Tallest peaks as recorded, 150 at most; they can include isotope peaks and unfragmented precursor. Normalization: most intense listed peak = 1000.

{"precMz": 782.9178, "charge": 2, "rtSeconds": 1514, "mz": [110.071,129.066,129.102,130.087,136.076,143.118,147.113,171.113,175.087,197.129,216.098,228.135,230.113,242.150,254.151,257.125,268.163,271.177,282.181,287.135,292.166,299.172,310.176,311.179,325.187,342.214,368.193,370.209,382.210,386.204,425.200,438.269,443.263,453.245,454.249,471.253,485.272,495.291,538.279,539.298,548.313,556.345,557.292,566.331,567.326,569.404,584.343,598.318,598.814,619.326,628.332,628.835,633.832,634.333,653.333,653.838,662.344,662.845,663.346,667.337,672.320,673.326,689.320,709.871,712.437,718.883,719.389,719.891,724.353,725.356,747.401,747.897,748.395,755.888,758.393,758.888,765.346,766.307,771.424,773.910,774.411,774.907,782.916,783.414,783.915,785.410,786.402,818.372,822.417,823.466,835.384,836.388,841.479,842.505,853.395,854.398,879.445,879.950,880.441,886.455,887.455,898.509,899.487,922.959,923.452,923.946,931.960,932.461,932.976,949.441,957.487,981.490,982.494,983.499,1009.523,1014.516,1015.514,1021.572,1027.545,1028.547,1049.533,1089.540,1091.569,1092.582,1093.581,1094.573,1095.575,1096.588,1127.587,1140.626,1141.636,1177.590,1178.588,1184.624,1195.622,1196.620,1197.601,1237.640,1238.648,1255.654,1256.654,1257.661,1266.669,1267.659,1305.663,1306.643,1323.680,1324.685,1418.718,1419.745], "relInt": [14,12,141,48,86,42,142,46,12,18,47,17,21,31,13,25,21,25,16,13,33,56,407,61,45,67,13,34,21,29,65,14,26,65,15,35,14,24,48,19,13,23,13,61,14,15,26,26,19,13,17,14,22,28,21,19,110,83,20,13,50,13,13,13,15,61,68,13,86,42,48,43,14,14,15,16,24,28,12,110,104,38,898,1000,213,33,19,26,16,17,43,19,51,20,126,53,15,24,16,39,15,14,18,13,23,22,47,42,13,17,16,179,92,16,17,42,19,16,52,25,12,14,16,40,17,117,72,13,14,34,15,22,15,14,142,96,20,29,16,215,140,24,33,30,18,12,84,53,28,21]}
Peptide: AGLGATLKEGELDYK
Est. probability: 99%
Modified residues: none
Calculated monoisotopic mass: 1563.8144 Da
Share of listed intensity explained: 83%
Bond coverage: 14 of 14
Species: Cellulophaga lytica
Order taken from the database: none
Interpreted peaks:
- 129.066: b2
- 129.102: y1-H2O
- 130.087: y1-NH3
- 136.076: imm. Y
- 143.118: internal GL-CO
- 147.113: y1
- 171.113: internal GL
- 228.135: internal GLG
- 230.113: internal GAT
- 242.150: b3
- 271.177: a4
- 292.166: y2-H2O
- 299.172: b4
- 310.176: y2
- 311.179: y2+i
- 342.214: a5
- 370.209: b5
- 425.200: y3
- 443.263: a6
- 453.245: b6-H2O
- 454.249: b6-H2O+i
- 471.253: b6
- 556.345: a7
- 566.331: b7-H2O
- 584.343: b7
- 598.318: y10(2+)
- 598.814: y10(2+)+i
- 619.326: b13-H2O(2+)
- 628.332: b13(2+)
- 628.835: b13(2+)+i
- 633.832: y11(2+)
- 634.333: y11(2+)+i
- 653.333: y12-H2O(2+)
- 653.838: y12-H2O(2+)+i
- 662.344: y12(2+)
- 662.845: y12(2+)+i
- 663.346: y12(2+)+2i
- 667.337: y5
- 712.437: b8
- 718.883: y13(2+)
- 719.389: y13(2+)+i
- 719.891: y13(2+)+2i
- 724.353: y6
- 725.356: y6+i
- 747.401: y14(2+)
- 747.897: y14(2+)+i
- 748.395: y14(2+)+2i
- 773.910: parent-H2O(2+)
- 774.411: parent-H2O(2+)+i
- 774.907: parent-H2O(2+)+2i
- 782.916: parent(2+)
- 783.414: parent(2+)+i
- 783.915: parent(2+)+2i
- 823.466: b9-H2O
- 835.384: y7-H2O
- 836.388: y7-H2O+i
- 841.479: b9
- 853.395: y7
- 854.398: y7+i
- 898.509: b10
- 981.490: y8
- 982.494: y8+i
- 983.499: y8+2i
- 1009.523: b11-H2O
- 1027.545: b11
- 1028.547: b11+i
- 1094.573: y9
- 1095.575: y9+i
- 1096.588: y9+2i
- 1140.626: b12
- 1141.636: b12+i
- 1195.622: y10
- 1196.620: y10+i
- 1237.640: b13-H2O
- 1238.648: b13-H2O+i
- 1255.654: b13
- 1256.654: b13+i
- 1257.661: b13+2i
- 1266.669: y11
- 1305.663: y12-H2O
- 1306.643: y12-NH3
- 1323.680: y12
- 1324.685: y12+i
- 1418.718: b14
- 1419.745: y13-NH3

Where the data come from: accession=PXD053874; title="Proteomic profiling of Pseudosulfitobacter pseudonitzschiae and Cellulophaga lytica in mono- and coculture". Species in the dataset: Cellulophaga lytica and Pseudosulfitobacter pseudonitzschiae. Sample conditions: material: cells from agar colonies; medium: RMAR agar (1.2% agar). Protein cleavage by trypsin. How were the spectra acquired? On Orbitrap Exploris 480, using HCD.